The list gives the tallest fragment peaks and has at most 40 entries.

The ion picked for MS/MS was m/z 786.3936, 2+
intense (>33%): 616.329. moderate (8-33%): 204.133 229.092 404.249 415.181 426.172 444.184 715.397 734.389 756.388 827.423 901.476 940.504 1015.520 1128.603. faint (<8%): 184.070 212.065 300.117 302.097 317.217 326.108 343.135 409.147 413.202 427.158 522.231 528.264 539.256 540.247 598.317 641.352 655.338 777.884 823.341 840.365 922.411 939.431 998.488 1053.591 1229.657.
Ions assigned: y2 +GK at 204.133 | y3 +I at 317.217 | y4 +S at 404.249 | y6 +PD at 616.329 | y7 +V at 715.397 | y8 +W at 901.476 | y9 +N at 1015.520 | y10 +I at 1128.603 | y11 +T at 1229.657 | b2 +NN at 229.092 | b3 +N at 343.135 | b4 +T at 444.184 | y6-H2O at 598.317 | y9-NH3 at 998.488 | b2-NH3 at 212.065 | b3-NH3 at 326.108 | b4-H2O at 426.172 | b4-NH3 at 427.158 | b5-H2O at 539.256 | b7-NH3 at 840.365 | b8-NH3 at 939.431 | precursor-NH3++ at 777.884 | internal PDS at 300.117 | internal PDSI at 413.202
Top hit: NNNTINWVPDSIGK [confident]
Mods: none | Precursor mass error: -0.8 ppm | Intensity explained: 72% | Bond coverage: 10 of 13 | Observed mass: 1570.773 Da

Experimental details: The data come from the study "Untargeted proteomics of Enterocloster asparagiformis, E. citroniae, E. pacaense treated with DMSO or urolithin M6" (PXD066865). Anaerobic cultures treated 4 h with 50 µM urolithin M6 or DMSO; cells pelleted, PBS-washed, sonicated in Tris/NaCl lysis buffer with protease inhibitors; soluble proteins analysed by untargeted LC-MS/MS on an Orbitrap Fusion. Recorded for this sample: material: cell lysate; treatment: vehicle (DMSO); time: 4 h. The peptides come from proteins digested with trypsin. For these measurements the instrument was Orbitrap Fusion.